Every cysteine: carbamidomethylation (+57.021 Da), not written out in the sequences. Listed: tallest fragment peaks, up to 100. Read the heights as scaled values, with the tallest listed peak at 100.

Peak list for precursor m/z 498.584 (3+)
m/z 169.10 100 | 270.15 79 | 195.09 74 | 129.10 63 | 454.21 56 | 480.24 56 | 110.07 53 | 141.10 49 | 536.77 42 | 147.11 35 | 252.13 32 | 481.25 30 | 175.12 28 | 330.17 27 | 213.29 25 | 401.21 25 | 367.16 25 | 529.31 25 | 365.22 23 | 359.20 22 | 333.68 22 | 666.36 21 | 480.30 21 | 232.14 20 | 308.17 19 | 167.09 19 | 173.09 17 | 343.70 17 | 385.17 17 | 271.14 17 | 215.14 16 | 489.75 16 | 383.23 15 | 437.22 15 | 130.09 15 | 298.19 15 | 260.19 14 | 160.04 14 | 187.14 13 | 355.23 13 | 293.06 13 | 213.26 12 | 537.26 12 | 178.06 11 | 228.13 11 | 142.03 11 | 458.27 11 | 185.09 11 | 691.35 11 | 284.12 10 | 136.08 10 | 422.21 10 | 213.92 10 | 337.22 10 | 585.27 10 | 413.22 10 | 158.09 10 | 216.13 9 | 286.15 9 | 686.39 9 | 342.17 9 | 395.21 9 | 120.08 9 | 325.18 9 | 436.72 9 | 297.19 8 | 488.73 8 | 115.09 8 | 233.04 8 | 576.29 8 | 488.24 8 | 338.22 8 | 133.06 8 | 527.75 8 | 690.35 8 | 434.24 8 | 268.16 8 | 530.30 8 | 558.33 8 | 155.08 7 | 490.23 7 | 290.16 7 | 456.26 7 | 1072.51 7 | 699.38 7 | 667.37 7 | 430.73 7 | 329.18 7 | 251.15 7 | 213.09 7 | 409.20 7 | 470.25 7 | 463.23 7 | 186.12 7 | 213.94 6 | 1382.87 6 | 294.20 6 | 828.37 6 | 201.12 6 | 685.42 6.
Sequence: GHLNPN[Deamidated]GHHAVPSR 99%
Modified residues: deamidation on N6 | Molecular formula: C63H96N24O19 | Backbone bonds with an ion: 10 of 13 | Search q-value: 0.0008 | Precursor neutral mass: 1492.730 Da | Order taken from the database: G1-H2, G7-H8, P12-S13
Peak identities: 175.12 -> y1; 359.20 -> y3; 458.27 -> y4; 529.31 -> y5; 666.36 -> y6; 333.68 -> y6++; 430.73 -> y8++; 488.24 -> y9++; 1072.51 -> y10; 536.77 -> y10++; 195.09 -> b2; 308.17 -> b3; 422.21 -> b4; 828.37 -> b8; 158.09 -> y1-NH3; 342.17 -> y3-NH3; 527.75 -> y10-H2O++; 585.27 -> y11-NH3++; 290.16 -> b3-H2O; 167.09 -> a2; 268.16 -> internal-AVP; 325.18 -> internal-LNP; 110.07 -> H immonium

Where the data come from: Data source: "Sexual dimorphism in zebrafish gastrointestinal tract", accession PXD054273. Origin (species): Danio rerio. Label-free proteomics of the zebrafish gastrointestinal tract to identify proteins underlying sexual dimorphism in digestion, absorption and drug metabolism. Experimental condition: material: gastrointestinal tract. The digestion used trypsin. Mass spectrometer Q Exactive HF, fragmentation HCD.